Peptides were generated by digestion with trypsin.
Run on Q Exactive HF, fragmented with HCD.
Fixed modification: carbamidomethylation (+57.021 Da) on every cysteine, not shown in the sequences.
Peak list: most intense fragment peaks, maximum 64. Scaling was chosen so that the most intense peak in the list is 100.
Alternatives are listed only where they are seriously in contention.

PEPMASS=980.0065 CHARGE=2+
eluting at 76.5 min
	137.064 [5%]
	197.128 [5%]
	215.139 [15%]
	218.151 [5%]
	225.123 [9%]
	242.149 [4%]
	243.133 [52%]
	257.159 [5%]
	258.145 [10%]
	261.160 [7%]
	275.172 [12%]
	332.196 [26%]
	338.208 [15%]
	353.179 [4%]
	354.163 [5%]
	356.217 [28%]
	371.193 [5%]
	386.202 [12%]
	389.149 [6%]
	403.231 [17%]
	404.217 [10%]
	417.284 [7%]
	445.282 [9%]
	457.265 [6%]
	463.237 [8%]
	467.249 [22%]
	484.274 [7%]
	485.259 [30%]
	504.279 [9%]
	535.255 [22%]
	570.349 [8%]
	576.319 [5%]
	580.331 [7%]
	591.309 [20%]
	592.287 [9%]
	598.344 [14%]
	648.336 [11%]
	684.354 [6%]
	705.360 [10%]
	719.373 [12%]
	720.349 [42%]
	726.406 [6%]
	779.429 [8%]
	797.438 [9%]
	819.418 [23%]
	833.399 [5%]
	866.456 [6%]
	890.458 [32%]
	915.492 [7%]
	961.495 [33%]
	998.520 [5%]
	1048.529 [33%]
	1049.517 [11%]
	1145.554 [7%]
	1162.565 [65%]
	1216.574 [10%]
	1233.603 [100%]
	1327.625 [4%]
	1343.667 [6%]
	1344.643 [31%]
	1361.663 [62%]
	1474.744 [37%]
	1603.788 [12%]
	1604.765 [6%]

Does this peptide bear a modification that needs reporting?
None to report.

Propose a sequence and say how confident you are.
ELLELQANSAAVESTGQAK
Certainty: 98%

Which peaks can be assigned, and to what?
215.14 = a2, 218.15 = y2, 225.12 = b2-H2O, 242.15 = int LQ, 243.13 = b2, 338.21 = b3-H2O, 353.18 = int ELQ-H2O, 356.22 = b3, 371.19 = int ELQ, 386.20 = y4-NH3, 403.23 = y4, 457.27 = a4, 467.25 = b4-H2O, 484.27 = int LELQ, 485.26 = b4, 504.28 = y5, 570.35 = a5, 580.33 = b5-H2O, 591.31 = y6, 598.34 = b5, 720.35 = y7, 726.41 = b6, 779.43 = b7-H2O, 797.44 = b7, 819.42 = y8, 890.46 = y9, 915.49 = y18 2+, 961.50 = y10, 998.52 = b9, 1048.53 = y11, 1145.55 = y12-NH3, 1162.57 = y12, 1216.57 = y13-NH3, 1233.60 = y13, 1343.67 = y14-H2O, 1344.64 = y14-NH3, 1361.66 = y14, 1474.74 = y15, 1603.79 = y16

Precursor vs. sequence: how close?
Error in ppm: +1.4 (calculated m/z 980.0051).

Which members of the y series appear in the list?
y2, y4, y5, y6, y7, y8, y9, y10, y11, y12, y13, y14, y15, y16 and y18.

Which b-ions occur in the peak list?
b2, b3, b4, b5, b6, b7 and b9.